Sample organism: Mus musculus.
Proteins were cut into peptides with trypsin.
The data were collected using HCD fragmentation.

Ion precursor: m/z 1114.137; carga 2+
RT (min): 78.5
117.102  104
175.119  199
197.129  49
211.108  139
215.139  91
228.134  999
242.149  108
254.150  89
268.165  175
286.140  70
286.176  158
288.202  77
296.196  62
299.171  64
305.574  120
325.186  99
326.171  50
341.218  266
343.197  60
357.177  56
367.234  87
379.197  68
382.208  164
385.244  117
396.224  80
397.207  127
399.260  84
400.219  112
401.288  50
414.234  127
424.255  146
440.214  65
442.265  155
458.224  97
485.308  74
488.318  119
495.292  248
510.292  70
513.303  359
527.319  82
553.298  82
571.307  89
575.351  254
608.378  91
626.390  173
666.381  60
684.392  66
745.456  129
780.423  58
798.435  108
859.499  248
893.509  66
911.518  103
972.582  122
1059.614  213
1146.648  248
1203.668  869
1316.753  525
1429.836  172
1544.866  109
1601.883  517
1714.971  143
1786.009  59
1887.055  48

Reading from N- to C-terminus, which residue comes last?
Arginine (R).

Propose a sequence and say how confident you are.
VQITAIGDILGSSINGLSSLIR
Chance of being right: 99%
Next best: none close

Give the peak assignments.
175.119 y1, 197.129 internal-IT-H2O, 211.108 b2-NH3, 215.139 internal-IT, 228.134 b2, 242.149 internal-QI, 268.165 internal-ITA-H2O, 286.140 internal-IGD, 286.176 internal-ITA, 288.202 y2, 325.186 internal-QIT-H2O, 341.218 b3, 343.197 internal-QIT, 357.177 internal-AIGD, 399.260 internal-ITAI, 401.288 y3, 414.234 internal-QITA, 424.255 b4-H2O, 442.265 b4, 485.308 a5, 488.318 y4, 495.292 b5-H2O, 513.303 b5, 575.351 y5, 608.378 b6-H2O, 626.390 b6, 666.381 b7-NH3, 745.456 y7, 780.423 b8-H2O, 798.435 b8, 859.499 y8, 893.509 y18++, 911.518 b9, 972.582 y9, 1059.614 y10, 1146.648 y11, 1203.668 y12, 1316.753 y13, 1429.836 y14, 1544.866 y15, 1601.883 y16, 1714.971 y17, 1786.009 y18, 1887.055 y19